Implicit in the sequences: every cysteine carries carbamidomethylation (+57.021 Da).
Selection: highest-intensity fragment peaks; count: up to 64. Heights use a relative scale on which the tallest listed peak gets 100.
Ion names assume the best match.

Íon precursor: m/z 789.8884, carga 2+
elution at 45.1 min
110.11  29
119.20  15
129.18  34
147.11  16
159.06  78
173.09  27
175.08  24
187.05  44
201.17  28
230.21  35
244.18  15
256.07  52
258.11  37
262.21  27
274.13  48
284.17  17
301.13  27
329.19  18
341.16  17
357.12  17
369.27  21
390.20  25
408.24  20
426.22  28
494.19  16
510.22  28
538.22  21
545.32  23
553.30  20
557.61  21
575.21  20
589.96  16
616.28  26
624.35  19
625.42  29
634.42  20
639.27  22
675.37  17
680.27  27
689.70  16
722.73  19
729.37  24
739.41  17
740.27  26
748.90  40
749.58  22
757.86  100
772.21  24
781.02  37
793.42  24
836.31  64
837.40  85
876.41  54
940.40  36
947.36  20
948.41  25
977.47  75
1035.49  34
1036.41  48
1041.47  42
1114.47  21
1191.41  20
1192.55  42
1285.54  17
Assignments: 175.08: y1; 262.21: y2; 680.27: y6; 793.42: y7; 940.40: y8; 1041.47: y9; 589.96: y10²⁺; 675.37: y12²⁺; 739.41: y13²⁺; 230.21: b2; 538.22: b5; 639.27: b6; 244.18: y2-H2O; 510.22: a5; 781.02: precursor-H2O²⁺; 110.11: imm H
First choice: TQGNHTFLASM[Oxidation]LSR - secure
Chemical formula: C66H107N21O22S; Monoisotopic mass: 1577.7620 Da; Error: +0.1 ppm; Bonds covered: 9 of 13; Organism: Salmonella phage; Observed mass: 1577.762 Da; Order taken from the database: G3-N4, A9-L12

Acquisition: Taxonomy: Salmonella phage SPN3US. Conditions of this sample: material: cells; medium: M9CA medium with glucose. Cleaved with trypsin. Data acquired on Orbitrap Fusion Lumos. The fragment scans are low resolution (about ±0.5 m/z).